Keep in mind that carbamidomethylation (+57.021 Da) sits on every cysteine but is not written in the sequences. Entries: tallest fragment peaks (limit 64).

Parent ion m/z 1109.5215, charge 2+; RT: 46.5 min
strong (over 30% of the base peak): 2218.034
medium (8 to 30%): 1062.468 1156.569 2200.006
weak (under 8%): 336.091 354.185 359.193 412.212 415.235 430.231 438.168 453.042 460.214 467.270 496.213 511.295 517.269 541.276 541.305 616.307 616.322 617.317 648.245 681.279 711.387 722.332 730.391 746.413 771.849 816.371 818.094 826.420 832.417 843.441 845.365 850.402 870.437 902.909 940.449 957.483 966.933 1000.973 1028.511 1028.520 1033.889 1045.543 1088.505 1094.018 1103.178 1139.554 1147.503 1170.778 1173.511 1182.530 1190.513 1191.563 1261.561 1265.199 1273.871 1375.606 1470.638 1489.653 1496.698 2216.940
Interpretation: TLAQAMLNNAQPDQYEAPDK, 99%
Modified residues: none | Formula: C94H148N26O34S | Calculated monoisotopic mass: 2217.0372 Da | Bonds covered: 12 of 19 | Taxon: Homo sapiens | Neutral mass: 2217.028 Da
Annotated peaks: 2218.034 (precursor+); 1062.468 (y9+); 1156.569 (b11+); 711.387 (b7-H2O+); 359.193 (y3+); 430.231 (y4+); 1375.606 (y12+); 722.332 (y6+); 902.909 (y16++); 957.483 (b9+); 843.441 (b8+); 826.420 (b8-NH3+); 1139.554 (b11-NH3+); 1190.513 (y10+); 1489.653 (y13+); 1261.561 (y11+); 850.402 (y7+); 1173.511 (y10-NH3+); 1028.520 (b10+); 1496.698 (b14+); 966.933 (y17++); 412.212 (y4-H2O+); 616.307 (b6+); 940.449 (b9-NH3+); 467.270 (b5-H2O+)

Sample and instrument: Sample organism: Homo sapiens. FreeStyle 293-F lysates; anti-FLAG (or streptavidin) enrichment on AssayMap Bravo; reduction, alkylation, trypsin/Lys-C digest; nanoElute C18 80 min gradient on timsTOF Pro, DDA-PASEF and DIA-PASEF; Mascot search and Skyline quantification. Sample conditions: strain: FreeStyle 293-F; material: cells; treatment: vehicle (DMSO); time: 10 min. Protease used: trypsin.